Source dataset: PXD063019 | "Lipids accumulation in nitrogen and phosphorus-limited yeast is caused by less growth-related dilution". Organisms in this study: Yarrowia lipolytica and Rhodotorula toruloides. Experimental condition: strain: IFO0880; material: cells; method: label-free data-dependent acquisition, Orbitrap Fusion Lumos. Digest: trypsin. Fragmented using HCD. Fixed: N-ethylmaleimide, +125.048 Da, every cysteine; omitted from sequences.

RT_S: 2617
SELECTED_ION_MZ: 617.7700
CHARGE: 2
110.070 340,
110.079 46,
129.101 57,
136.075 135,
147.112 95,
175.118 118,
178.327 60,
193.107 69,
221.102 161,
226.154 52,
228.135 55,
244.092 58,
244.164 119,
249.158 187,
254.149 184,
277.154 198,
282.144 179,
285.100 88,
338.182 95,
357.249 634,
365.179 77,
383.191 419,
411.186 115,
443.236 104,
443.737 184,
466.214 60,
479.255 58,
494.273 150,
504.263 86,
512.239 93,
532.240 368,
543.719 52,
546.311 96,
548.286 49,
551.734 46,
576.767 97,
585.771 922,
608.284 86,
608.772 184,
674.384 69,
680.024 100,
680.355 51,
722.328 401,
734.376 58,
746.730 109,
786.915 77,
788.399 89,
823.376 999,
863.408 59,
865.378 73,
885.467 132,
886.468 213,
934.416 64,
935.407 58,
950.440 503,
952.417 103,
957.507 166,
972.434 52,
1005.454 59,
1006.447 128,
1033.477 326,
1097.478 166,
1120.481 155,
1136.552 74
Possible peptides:
1. HM(+15.99)SEWELMR (confidence 0.90)
Elemental formula: C52H79N15O16S2; Error: -1.3 ppm; Share of listed intensity explained: 29%; Cleavages seen: 6 of 8; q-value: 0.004; Neutral mass: 1233.525 Da
Peak annotations:
ion	m/z
imm. H	110.07
y1	175.12
b2-CH4SO	221.10
b2	285.10
y4	548.29
parent-CH4SO²⁺	585.77
parent-H2O²⁺	608.77
y5	734.38
y6	863.41
b7-CH4SO	865.38
y7	950.44
y8-CH4SO	1033.48
y8	1097.48